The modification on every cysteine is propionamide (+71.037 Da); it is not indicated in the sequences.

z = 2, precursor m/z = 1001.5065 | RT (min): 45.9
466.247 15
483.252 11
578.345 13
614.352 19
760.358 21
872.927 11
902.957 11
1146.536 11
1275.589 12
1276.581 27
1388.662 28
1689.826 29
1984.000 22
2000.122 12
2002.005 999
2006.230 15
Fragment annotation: 483.252 b5-H2O, 614.352 b6, 760.358 y6, 1146.536 y9, 1275.589 y10, 1388.662 y11, 1689.826 y14, 2002.005 prec
Putative peptide: AQLSTILEEEKAQQEER
Reliability: 0.90
Close rivals: none in contention
Modified residues: none | Monoisotopic mass: 2001.0015 Da | Share of listed intensity explained: 90% | Cleavages seen: 5 of 16 | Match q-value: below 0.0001 | Species: Homo sapiens | Neutral mass: 2000.998 Da

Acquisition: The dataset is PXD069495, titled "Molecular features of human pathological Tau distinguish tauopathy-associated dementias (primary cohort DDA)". The sample was sourced from Homo sapiens. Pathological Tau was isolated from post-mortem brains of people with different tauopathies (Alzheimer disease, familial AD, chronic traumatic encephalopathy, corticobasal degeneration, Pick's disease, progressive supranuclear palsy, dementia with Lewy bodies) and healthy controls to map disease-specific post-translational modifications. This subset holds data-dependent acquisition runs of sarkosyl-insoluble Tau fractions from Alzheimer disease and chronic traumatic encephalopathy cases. The proteins were cleaved with trypsin. What were the spectra measured on? timsTOF Pro.